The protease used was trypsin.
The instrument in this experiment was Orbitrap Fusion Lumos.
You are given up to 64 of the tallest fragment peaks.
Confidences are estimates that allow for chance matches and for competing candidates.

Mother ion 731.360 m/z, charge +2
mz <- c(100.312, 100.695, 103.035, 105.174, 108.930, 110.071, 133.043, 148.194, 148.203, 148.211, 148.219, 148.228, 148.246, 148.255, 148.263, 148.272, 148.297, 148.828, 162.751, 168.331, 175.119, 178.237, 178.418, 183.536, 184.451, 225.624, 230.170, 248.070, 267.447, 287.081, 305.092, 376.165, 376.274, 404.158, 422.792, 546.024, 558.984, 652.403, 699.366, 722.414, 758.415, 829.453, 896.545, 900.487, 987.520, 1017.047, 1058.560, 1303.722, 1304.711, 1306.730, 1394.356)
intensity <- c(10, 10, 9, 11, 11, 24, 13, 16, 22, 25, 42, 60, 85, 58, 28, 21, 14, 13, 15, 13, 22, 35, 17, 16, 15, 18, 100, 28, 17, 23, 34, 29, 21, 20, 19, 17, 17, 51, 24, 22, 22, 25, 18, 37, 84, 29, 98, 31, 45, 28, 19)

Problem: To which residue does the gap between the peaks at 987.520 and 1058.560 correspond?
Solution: The gap equals 71.040 and corresponds to alanine (A), which has a residue mass of 71.037.

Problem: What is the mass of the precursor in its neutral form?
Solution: Multiplying (m/z − 1.00728) by 2 gives a neutral mass of 1460.705 Da.

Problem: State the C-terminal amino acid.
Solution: That is arginine (R).

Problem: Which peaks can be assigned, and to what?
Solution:
a1 133.043
y1 175.119
b2 248.070
b3-H2O 287.081
b3 305.092
a4 376.165
b4 404.158
y8 758.415
y9 829.453
y10 900.487
y11 987.520
y12 1058.560

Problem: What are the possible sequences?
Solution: C[Carbamidomethyl]SGVASAAAAAVEAAR, firm

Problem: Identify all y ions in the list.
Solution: y1, y8, y9, y10, y11 and y12.

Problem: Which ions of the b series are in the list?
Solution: b2, b3 and b4.

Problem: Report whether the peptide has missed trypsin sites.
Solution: Missed cleavages: none.